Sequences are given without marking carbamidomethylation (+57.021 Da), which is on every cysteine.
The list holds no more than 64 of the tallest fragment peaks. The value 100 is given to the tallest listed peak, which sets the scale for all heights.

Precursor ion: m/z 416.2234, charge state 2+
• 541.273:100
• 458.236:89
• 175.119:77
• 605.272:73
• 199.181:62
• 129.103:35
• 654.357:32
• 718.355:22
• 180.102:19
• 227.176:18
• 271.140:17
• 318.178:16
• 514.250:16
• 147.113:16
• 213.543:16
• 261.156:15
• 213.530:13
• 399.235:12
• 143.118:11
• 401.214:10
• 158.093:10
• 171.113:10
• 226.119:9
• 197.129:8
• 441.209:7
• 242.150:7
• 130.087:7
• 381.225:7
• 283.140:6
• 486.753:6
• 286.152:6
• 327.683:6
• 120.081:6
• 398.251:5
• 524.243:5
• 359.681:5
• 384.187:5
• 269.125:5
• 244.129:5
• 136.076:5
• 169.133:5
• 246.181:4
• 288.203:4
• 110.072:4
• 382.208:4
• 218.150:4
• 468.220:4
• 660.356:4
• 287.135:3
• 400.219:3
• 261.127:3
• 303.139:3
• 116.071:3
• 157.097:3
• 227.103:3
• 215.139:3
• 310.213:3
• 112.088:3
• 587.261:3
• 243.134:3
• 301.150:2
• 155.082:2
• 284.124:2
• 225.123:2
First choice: ILM[+15.9949]GPER
Estimated probability: 0.99
Molecular formula: C35H62N10O11S
Theoretical neutral mass: 830.4320 Da
Explained intensity: 64%
Backbone bonds with an ion: 5 of 6
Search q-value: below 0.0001
Observed mass: 830.432 Da
Residues whose order the peaks leave open: P5-E6
Fragment assignments: y5-64 = 541.273; y4 = 458.236; y1 = 175.119; y5 = 605.272; a2 = 199.181; y6-64 = 654.357; y6 = 718.355; b2 = 227.176; y5-64(2+) = 271.140; y3 = 401.214; y1-17 = 158.093; y4-17 = 441.209; y2-18 = 286.152; y6-64(2+) = 327.683; y6(2+) = 359.681; y3-17 = 384.187; y2-17 = 287.135; internal-LM[+15.9949] = 261.127; y5(2+) = 303.139; internal-PE = 227.103; b3-64 = 310.213; imm(R-17) = 112.088; y5-18 = 587.261; internal-GP = 155.082; internal-GPE = 284.124

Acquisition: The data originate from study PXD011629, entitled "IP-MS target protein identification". Digested with trypsin. MS/MS fragmentation: HCD.